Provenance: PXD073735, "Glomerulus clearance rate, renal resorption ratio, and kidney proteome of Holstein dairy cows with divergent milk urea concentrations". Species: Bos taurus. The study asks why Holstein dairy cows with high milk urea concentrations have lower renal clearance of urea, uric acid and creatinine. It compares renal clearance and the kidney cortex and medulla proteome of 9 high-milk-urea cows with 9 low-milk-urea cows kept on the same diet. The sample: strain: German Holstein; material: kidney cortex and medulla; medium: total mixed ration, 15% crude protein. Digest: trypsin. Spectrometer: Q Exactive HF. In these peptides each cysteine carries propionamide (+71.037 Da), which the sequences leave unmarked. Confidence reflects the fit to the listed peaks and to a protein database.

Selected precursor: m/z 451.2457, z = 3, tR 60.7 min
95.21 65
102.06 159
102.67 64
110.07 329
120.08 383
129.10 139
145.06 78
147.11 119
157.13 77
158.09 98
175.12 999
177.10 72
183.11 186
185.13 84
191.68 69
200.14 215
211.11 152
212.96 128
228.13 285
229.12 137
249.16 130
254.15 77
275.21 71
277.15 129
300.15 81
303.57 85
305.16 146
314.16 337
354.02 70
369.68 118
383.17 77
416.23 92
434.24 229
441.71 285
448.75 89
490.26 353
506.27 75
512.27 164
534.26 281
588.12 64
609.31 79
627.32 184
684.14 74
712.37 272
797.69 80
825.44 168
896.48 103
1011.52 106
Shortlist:
#1 LNLDALAQ[Deamidated]HLDK (95%)
Modifications: deamidation on Q8; Molecular formula: C59H98N16O20; Mass error: +0.7 ppm; Explained intensity: 26%; Protein match: sn-1-specific diacylglycerol lipase ABHD11 (ABHD11, Q3SZ73); Protein positions: 222-233; Observed mass: 1350.715 Da
Identified fragments:
95.21 65 unassigned
102.06 159 unassigned
102.67 64 unassigned
110.07 329 imm. H
120.08 383 unassigned
129.10 139 y1-H2O
145.06 78 unassigned
147.11 119 y1
157.13 77 unassigned
158.09 98 unassigned
175.12 999 unassigned
177.10 72 unassigned
183.11 186 unassigned
185.13 84 unassigned
191.68 69 unassigned
200.14 215 a2
211.11 152 b2-NH3
212.96 128 unassigned
228.13 285 b2
229.12 137 unassigned
249.16 130 unassigned
254.15 77 unassigned
275.21 71 unassigned
277.15 129 unassigned
300.15 81 unassigned
303.57 85 unassigned
305.16 146 unassigned
314.16 337 unassigned
354.02 70 unassigned
369.68 118 unassigned
383.17 77 unassigned
416.23 92 unassigned
434.24 229 unassigned
441.71 285 unassigned
448.75 89 y8²⁺
490.26 353 unassigned
506.27 75 y9²⁺
512.27 164 unassigned
534.26 281 unassigned
588.12 64 unassigned
609.31 79 unassigned
627.32 184 unassigned
684.14 74 unassigned
712.37 272 y6
797.69 80 unassigned
825.44 168 y7
896.48 103 y8
1011.52 106 y9